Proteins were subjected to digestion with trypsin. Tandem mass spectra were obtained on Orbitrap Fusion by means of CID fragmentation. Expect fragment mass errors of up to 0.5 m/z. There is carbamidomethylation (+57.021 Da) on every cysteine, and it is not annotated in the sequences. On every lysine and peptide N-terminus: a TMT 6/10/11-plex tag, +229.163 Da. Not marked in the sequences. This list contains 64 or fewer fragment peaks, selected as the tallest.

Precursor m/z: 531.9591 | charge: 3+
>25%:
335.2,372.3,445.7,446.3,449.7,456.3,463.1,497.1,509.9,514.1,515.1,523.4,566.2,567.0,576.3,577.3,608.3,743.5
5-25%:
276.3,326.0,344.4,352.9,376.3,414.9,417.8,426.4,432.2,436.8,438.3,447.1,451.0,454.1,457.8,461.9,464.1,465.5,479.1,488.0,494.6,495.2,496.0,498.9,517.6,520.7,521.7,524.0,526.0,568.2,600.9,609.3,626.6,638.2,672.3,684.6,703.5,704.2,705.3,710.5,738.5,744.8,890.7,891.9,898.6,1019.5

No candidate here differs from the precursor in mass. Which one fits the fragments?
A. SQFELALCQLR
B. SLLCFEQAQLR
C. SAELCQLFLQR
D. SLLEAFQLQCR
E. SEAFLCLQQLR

It's D: SLLEAFQLQCR. Matched fragment ions of the b and y series: 3 for A, 6 for B, 1 for C, 11 for D and 3 for E.

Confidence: near certain, 99%
Ions assigned:
  576.3 y4
  445.7 b6^2
  463.1 y3
  743.5 b5
  566.2 b8^2
  509.9 b7^2
  372.3 b5^2
  577.3 y4 iso1
  335.2 y2
  352.9 y5^2
  704.2 y5
  672.3 b4
  464.1 y3 iso1
  426.4 y6^2
  710.5 b10^2
  461.9 y7^2
  705.3 y5 iso1